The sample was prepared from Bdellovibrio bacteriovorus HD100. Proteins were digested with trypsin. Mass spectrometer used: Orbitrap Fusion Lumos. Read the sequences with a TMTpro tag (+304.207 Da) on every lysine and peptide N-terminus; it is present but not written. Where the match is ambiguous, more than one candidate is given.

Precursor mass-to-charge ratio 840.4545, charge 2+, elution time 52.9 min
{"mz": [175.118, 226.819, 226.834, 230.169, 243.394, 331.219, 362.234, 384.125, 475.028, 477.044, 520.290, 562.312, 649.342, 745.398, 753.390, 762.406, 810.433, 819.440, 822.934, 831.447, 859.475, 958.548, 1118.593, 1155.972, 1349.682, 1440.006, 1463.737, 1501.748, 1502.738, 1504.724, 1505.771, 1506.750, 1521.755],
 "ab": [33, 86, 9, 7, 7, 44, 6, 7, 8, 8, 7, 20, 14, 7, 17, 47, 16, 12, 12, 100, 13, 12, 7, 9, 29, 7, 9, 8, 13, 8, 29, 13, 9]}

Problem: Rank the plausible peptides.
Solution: GAESPIVFEDRR
Probability correct: 99%
Other possibilities: none found

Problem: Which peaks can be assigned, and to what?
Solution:
- y(1), 175.118
- y(2), 331.219
- b(1), 362.234
- b(3), 562.312
- b(4), 649.342
- b(11)++, 753.390
- parent-H2O++, 831.447
- b(6), 859.475
- b(7), 958.548
- y(9), 1118.593
- b(10), 1349.682
- b(11), 1505.771

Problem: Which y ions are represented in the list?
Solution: y1, y2 and y9.

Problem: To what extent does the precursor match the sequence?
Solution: Against the calculated m/z of 840.4554, the error is -1.1 ppm.

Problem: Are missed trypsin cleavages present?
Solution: 1 skipped, after R11.